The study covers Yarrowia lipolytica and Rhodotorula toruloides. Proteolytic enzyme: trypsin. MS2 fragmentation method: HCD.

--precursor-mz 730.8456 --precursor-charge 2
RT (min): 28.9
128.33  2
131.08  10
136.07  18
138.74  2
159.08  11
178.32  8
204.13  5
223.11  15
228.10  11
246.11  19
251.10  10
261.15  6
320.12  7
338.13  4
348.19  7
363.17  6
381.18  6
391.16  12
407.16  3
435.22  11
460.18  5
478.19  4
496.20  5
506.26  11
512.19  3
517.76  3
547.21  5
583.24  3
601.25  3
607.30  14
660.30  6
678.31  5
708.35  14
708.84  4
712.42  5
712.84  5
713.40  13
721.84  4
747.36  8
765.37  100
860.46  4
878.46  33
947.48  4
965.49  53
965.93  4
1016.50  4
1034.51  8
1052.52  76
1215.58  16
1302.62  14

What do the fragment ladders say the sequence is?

In neutral form, the 2+ precursor at m/z 730.8456 has a mass of 1459.677 Da.

In the y series, reading runs from the C-terminus and begins at water plus a proton (19.018):
y2 204.13: +185.11 = a gap, perhaps G + K
y3 261.15: +57.02 = G
y4 348.19: +87.04 = S
y5 435.22: +87.03 = S
y6 506.26: +71.04 = A
y7 607.30: +101.04 = T
y8 708.35: +101.05 = T
y9 765.37: +57.02 = G
y10 878.46: +113.09 = L/I
y11 965.49: +87.03 = S
y12 1052.52: +87.03 = S
y13 1215.58: +163.06 = Y
y14 1302.62: +87.04 = S
How far from the last y ion to MH+? 158.06 = a gap, perhaps A + S, or G + T

For the b series, read from the N-terminus and start from a proton (1.007):
b2 159.08: +158.07 = a gap, perhaps A + S, or G + T
b3 246.11: +87.03 = S
b5 496.20: +250.09 = a gap, perhaps S + Y
b6 583.24: +87.04 = S

These steps get as far as <158.07>SYSSLGTTASSG<185.11>, leaving the gaps open. Each L may be isoleucine.

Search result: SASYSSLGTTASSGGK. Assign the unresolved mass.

The gap of 158.07 is SA, calculated 158.069.
The gap of 185.11 is GK, calculated 185.116.
Its calculated mass is 1459.679 Da, and the precursor gives 1459.677.

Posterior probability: 0.99
Identified fragments:
131.08 → a2+
136.07 → Imm-Y
159.08 → b2+
204.13 → y2+
223.11 → internal SY-CO
228.10 → b3-H2O+
246.11 → b3+
251.10 → internal SY
261.15 → y3+
320.12 → internal SYS-H2O
338.13 → internal SYS
348.19 → y4+
391.16 → b4-H2O+
435.22 → y5+
478.19 → b5-H2O+
496.20 → b5+
506.26 → y6+
517.76 → y12-H2O++
583.24 → b6+
607.30 → y7+
678.31 → b7-H2O+
708.35 → y8+
721.84 → precursor-H2O++
747.36 → y9-H2O+
765.37 → y9+
878.46 → y10+
947.48 → y11-H2O+
965.49 → y11+
1034.51 → y12-H2O+
1052.52 → y12+
1215.58 → y13+
1302.62 → y14+